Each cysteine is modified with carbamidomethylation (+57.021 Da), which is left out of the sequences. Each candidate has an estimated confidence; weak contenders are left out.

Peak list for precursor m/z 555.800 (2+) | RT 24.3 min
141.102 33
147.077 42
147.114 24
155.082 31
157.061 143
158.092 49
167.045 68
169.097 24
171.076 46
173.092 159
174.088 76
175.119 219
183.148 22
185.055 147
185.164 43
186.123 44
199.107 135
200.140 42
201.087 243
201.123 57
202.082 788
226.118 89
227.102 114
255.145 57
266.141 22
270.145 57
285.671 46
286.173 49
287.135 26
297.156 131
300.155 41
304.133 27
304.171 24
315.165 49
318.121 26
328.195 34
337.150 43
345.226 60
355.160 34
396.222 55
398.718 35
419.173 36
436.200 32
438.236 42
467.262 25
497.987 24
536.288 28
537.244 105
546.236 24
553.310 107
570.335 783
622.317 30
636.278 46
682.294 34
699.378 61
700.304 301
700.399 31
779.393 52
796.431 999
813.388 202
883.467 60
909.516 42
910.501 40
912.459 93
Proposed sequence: SNLPEPQAVR, very strong
Modified residues: none
Molecular formula: C47H79N15O16
Monoisotopic mass: 1109.5829 Da
Intensity explained: 62%
Cleavages seen: 6 of 9
Source protein: Carnitine O-acetyltransferase, mitochondrial (MMYC01_200103, A0A150ASS9)
Protein's organism: Madurella mycetomatis
Neutral mass: 1109.585 Da
Order taken from the database: S1-N2, P6-Q7, A8-V9
Ion assignments:
175.119  y1+
345.226  y3+
570.335  y5+
285.671  y5++
699.378  y6+
796.431  y7+
398.718  y7++
909.516  y8+
202.082  b2+
315.165  b3+
158.092  y1-NH3+
328.195  y3-NH3+
553.310  y5-NH3+
185.055  b2-NH3+
297.156  b3-H2O+
174.088  a2+
199.107  internal PE-CO
226.118  internal PQ
227.102  internal PE
337.150  internal EPQ-H2O
355.160  internal EPQ
396.222  internal PQAV
622.317  internal PEPQAV

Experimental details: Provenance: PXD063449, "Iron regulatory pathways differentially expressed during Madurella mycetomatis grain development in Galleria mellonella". The origin of the sample is Madurella mycetomatis. Sample details: strain: MM55; material: mycelia; treatment: iron limitation; time: 7 days; medium: iron-deplete yeast nitrogen base with glucose and glutamine, pH 6.5; extract: SDS lysate, FASP tryptic digest. Digestion was done with trypsin. Acquired on Q Exactive with HCD.